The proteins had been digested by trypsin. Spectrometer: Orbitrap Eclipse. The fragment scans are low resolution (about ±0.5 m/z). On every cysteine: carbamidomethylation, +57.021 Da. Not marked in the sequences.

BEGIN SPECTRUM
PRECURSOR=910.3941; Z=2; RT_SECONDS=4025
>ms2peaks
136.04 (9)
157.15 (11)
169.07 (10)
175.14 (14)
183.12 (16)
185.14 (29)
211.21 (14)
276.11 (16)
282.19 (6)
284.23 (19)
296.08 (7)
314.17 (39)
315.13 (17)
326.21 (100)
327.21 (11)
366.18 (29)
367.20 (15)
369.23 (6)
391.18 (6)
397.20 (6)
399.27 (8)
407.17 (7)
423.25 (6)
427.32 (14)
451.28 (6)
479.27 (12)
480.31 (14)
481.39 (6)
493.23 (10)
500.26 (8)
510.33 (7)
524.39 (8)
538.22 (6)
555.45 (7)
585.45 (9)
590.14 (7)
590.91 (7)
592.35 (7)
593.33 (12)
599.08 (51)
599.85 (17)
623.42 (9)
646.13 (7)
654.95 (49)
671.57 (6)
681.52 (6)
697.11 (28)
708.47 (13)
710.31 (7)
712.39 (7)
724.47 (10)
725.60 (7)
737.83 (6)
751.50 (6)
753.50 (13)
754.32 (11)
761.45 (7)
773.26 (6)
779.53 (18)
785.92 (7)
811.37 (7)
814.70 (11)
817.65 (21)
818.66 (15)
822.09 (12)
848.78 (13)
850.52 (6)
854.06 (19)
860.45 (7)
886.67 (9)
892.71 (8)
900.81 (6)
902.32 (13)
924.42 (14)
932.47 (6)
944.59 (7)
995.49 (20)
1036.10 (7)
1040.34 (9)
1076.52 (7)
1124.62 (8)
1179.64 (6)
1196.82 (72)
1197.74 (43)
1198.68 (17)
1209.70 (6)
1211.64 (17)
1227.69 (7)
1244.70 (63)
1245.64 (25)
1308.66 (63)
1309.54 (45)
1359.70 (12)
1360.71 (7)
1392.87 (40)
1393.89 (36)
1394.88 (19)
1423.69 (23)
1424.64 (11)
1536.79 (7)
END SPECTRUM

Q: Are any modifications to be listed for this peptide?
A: Yes. The peptide carries the following: oxidation on M13.

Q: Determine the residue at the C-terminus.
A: Arginine, symbol R.

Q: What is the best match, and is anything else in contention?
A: DAPLDPSEAAEWM[+15.9949]DTR
ID confidence: very strong, 99%

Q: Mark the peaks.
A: 175.14: y1 +R, 276.11: y2 +T, 391.18: y3 +D, 538.22: y4 +M[+15.9949], 724.47: y5 +W, 924.42: y7 +AE, 995.49: y8 +A, 1124.62: y9 +E, 1211.64: y10 +S, 1308.66: y11 +P, 654.95: y11 2+, 1423.69: y12 +D, 712.39: y12 2+, 1536.79: y13 +L, 817.65: y14 2+ +P, 284.23: b3 +DAP, 397.20: b4 +L, 157.15: y1-H2O, 169.07: b2-H2O, 592.35: b6-NH3, 369.23: a4, 1309.54: y11 13C, 1424.64: y12 13C

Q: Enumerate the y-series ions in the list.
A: y1, y2, y3, y4, y5, y7, y8, y9, y10, y11, y12, y13 and y14.

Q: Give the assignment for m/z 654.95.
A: mz=654.95; ion=y11 2+; description=the last 11 residues (PSEAAEWMDTR), charge 2+